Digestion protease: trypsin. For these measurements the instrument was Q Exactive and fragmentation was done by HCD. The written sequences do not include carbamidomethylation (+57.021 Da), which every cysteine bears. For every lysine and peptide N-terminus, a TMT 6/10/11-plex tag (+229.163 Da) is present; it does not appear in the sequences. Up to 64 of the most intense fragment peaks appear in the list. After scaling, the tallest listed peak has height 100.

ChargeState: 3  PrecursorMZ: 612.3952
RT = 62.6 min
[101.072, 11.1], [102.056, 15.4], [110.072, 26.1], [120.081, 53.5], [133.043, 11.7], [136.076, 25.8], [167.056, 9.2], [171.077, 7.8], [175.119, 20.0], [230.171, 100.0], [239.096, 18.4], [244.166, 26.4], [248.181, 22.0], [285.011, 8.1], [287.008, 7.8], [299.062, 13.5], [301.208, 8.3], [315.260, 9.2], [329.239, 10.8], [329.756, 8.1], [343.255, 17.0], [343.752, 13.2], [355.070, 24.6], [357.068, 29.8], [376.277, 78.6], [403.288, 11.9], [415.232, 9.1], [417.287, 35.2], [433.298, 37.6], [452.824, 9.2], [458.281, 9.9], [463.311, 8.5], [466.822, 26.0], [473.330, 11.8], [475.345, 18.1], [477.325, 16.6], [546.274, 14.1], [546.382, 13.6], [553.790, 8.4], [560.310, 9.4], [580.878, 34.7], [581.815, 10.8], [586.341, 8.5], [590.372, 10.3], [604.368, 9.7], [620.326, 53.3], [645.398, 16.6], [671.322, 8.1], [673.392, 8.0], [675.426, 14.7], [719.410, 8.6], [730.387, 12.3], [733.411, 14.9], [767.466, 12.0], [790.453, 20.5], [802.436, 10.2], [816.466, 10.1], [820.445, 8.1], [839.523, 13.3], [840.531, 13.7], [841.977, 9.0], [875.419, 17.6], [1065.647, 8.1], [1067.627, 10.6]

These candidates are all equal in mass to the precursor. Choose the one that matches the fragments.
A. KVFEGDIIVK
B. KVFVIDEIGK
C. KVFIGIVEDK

Choice B (KVFVIDEIGK).

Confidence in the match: confident, 99%
Explained peaks:
102.056	E immonium
120.081	F immonium
230.171	tag ion
343.752	b2^2
376.277	y1
417.287	b3^2
433.298	y2
466.822	b4^2
546.382	y3
580.878	b6^2
645.398	b7^2
675.426	y4
790.453	y5
Likely also present: GELCADFPEDVK, charge 3, m/z 613.32; its peaks: y2 475.345, y3 590.372, y4 719.410, y5 816.466, b6 875.419